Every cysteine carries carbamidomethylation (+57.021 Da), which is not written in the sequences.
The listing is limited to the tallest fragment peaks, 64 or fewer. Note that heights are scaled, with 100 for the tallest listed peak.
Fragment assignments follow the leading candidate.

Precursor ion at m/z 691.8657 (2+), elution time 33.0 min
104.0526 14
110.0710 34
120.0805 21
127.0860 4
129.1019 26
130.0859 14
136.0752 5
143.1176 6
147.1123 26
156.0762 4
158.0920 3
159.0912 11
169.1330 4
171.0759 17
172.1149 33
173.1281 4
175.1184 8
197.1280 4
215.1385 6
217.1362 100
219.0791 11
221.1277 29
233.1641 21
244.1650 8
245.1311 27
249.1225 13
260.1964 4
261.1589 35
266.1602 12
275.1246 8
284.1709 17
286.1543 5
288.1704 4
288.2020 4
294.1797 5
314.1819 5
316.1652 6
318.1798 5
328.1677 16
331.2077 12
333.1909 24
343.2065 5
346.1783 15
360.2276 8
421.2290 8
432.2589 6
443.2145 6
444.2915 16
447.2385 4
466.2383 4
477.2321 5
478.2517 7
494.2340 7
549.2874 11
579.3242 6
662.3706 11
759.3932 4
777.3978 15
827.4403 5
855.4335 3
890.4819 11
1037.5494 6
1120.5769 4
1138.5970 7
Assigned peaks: immonium M 104.0526, immonium H 110.0710, immonium F 120.0805, y_1-H2O 129.1019, y_1-NH3 130.0859, y_1 147.1123, internal-IT-H2O 197.1280, internal-IT 215.1385, a_2 217.1362, internal-TF-CO 221.1277, internal-FI-CO 233.1641, b_2 245.1311, internal-TF 249.1225, internal-FI 261.1589, y_2-H2O 266.1602, internal-HH 275.1246, y_2 284.1709, a_3 318.1798, b_3-H2O 328.1677, b_3 346.1783, y_3 421.2290, internal-TFID 477.2321, y_4 478.2517, y_5 549.2874, y_6 662.3706, y_7-H2O 759.3932, y_7 777.3978, y_8 890.4819, y_9 1037.5494, y_10-H2O 1120.5769, y_10 1138.5970
Peptide matches:
- MITFIDLAGHHK | confident
Modified residues: none | Formula: C63H99N17O16S | Calculated mass: 1381.7176 Da | Matched intensity: 67% | From protein: GTP-binding protein 2 (GTPBP2, Q9BX10) | Protein positions: 255-266 | Order not fixed by the main ion series: M1-I2

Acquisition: The sample is from Homo sapiens. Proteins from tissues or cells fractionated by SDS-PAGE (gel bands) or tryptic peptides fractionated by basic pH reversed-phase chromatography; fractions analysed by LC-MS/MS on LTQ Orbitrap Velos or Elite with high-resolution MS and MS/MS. Recorded for this sample: clinical group: histologically normal; time: adult; material: platelets; extract: basic reversed-phase peptide fractionation; method: basic reversed-phase fractionation, LTQ Orbitrap Velos; fraction: 03. Proteolytic enzyme: trypsin. MS2 fragmentation method: HCD.